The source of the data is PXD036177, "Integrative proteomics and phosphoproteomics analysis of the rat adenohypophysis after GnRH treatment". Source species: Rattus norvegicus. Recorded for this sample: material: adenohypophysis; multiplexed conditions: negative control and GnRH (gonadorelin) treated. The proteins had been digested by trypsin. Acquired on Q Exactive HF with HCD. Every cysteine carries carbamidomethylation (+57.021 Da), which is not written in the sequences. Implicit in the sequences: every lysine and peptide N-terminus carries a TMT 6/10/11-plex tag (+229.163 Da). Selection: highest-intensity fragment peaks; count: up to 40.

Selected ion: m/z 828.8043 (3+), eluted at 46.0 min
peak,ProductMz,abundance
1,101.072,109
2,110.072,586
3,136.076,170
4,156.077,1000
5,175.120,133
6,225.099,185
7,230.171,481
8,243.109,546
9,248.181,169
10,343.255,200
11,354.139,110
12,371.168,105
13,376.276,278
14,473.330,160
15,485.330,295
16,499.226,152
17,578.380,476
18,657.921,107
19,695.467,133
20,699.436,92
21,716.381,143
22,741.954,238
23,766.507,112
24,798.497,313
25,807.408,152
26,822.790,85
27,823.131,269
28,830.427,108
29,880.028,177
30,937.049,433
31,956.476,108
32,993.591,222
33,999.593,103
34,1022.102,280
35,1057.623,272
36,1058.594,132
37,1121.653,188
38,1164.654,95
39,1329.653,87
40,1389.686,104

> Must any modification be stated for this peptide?
None to report.

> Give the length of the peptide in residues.
18 amino acid residues.

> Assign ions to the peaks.
- y1 +H, 156.077
- y2 +S, 243.109
- y3 +Q, 371.168
- y5 +GA, 499.226
- y12, 1329.653
- b1 +I, 343.255
- b5, 798.497
- b6 2+ +K, 578.380
- b9 2+ +PTE, 741.954
- b11 2+ +IY, 880.028
- b12 2+ +N, 937.049
- b13 2+ +L, 993.591
- b14 2+ +G, 1022.102
- b15 2+ +A, 1057.623
- b16 2+ +Q, 1121.653
- y2-H2O, 225.099
- y3-NH3, 354.139
- parent-NH3 3+, 823.131
- Q immonium, 101.072
- H immonium, 110.072
- Y immonium, 136.076
- intact tag, 230.171

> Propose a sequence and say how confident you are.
{"IINEVKPTEIYNLGAQSH": "99%"}

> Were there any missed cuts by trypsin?
Zero.

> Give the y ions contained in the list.
y1, y2, y3, y5 and y12.

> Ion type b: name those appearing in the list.
b1, b5, b6, b9, b11, b12, b13, b14, b15 and b16.

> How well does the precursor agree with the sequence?
The deviation from the calculated m/z of 828.8003 is +4.9 ppm.